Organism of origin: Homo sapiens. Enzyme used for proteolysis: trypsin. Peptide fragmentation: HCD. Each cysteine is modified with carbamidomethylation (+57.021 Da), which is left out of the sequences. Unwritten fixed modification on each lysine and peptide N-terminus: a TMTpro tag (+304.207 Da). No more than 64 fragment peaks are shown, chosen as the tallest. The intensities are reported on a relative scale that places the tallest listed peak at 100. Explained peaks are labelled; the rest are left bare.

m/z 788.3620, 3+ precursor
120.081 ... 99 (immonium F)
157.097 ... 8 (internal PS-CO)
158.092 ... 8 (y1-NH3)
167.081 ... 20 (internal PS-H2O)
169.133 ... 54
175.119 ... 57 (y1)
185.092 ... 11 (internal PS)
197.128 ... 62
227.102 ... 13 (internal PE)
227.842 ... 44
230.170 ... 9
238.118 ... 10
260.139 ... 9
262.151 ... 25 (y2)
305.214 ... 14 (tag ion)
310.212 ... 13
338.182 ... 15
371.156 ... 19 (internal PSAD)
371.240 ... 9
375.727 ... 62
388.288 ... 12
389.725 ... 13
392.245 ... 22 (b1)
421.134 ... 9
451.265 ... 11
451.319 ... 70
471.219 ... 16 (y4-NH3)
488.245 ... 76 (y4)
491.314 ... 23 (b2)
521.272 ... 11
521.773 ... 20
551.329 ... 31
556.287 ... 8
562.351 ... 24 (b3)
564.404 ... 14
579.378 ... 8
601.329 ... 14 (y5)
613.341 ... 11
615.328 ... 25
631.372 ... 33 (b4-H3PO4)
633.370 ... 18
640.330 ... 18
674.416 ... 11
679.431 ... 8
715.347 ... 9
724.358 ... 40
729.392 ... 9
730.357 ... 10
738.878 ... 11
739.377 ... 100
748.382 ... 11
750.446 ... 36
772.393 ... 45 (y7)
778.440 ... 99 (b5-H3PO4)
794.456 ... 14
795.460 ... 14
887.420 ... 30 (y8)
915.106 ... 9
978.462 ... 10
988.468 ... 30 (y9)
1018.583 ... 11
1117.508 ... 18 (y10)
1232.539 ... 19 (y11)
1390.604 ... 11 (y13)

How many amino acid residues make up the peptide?
A total of 19 residues.

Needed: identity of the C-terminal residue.
That is arginine (R).

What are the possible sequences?
SVAS[Phospho]FPSADETDGNLPESR - 0.99

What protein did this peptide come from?
Rho-associated protein kinase 1 (ROCK1, Q13464), residues 1102 to 1120.

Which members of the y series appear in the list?
y1, y2, y4, y5, y7, y8, y9, y10, y11 and y13.

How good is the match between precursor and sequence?
The calculated m/z is 788.3623, so the error is -0.4 ppm.

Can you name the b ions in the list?
b1, b2 and b3.